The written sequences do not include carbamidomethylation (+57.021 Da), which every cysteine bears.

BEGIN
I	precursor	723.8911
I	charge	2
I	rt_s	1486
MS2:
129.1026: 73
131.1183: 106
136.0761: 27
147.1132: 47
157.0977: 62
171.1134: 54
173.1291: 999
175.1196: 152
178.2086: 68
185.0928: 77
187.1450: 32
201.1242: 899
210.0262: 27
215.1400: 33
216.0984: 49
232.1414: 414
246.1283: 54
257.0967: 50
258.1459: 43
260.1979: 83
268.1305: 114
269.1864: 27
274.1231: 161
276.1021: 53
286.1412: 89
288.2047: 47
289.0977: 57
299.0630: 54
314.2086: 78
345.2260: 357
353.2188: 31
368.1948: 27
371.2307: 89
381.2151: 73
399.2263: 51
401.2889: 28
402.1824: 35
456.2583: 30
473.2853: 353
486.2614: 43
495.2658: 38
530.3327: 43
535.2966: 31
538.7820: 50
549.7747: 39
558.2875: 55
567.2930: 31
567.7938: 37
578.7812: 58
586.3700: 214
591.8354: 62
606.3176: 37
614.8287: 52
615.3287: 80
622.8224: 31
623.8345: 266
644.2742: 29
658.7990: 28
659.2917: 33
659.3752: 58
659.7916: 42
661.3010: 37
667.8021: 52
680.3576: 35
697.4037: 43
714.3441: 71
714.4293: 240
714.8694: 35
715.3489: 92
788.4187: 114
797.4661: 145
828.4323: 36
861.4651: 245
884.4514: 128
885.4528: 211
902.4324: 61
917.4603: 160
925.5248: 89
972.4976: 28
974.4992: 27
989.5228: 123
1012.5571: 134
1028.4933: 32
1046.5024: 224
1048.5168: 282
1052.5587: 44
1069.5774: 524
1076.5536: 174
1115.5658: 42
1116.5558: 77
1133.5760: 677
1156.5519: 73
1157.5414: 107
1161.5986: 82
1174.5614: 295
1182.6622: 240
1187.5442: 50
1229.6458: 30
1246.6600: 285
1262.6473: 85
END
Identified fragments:
ion	m/z
int(IG)	171.1134
a2	173.1291
y1	175.1196
b2	201.1242
int(SQ)	216.0984
y2	232.1414
int(IGS)	258.1459
int(QM[+15.9949])	276.1021
b3	314.2086
y3	345.2260
b4-H2O	353.2188
b4	371.2307
y4-NH3	456.2583
y4	473.2853
y8++	495.2658
y10-CH4SO++	535.2966
y9++	538.7820
y10-H2O++	558.2875
y10++	567.2930
y10++ isotope	567.7938
y5	586.3700
y11-CH4SO++	591.8354
y11-H2O++	614.8287
y11++	623.8345
y6-NH3	697.4037
y6	714.4293
b7-H2O	715.3489
y7-CH4SO	797.4661
y7	861.4651
y8-CH4SO	925.5248
y8-NH3	972.4976
b9	974.4992
y8	989.5228
y9-CH4SO	1012.5571
y10-CH4SO	1069.5774
y9	1076.5536
y10-H2O	1115.5658
y10-NH3	1116.5558
y10	1133.5760
y11-CH4SO	1182.6622
y11-NH3	1229.6458
y11	1246.6600
Call: TVIGSQM[+15.9949]QLQLGR [0.99]
PTMs: oxidation on M7; Cleavages seen: 11 of 12; Termini: one end was not made by the enzyme; Residues the ladder does not order: T1-V2

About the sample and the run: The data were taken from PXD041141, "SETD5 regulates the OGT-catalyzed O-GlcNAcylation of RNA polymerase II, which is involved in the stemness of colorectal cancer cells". Sample species: Homo sapiens. The study asks how SETD5 drives stemness of colorectal cancer cells and whether it mediates OGT-catalyzed O-GlcNAcylation of RNA polymerase II. For mass spectrometry, Flag-tagged SETD5 was expressed in HEK293T cells together with OGT under OGA inhibitor (Thiamet-G) treatment, immunoprecipitated, and gel-digested to map its O-GlcNAcylation sites. Sample details: material: cells; genotype: overexpression of Flag-tagged SETD5 and OGT; treatment: Thiamet-G (OGA inhibitor); extract: anti-FLAG immunoprecipitation, SETD5 gel band in-gel tryptic digest. The protease here was trypsin. Fragment spectra were generated by HCD and measured on Orbitrap Fusion Lumos.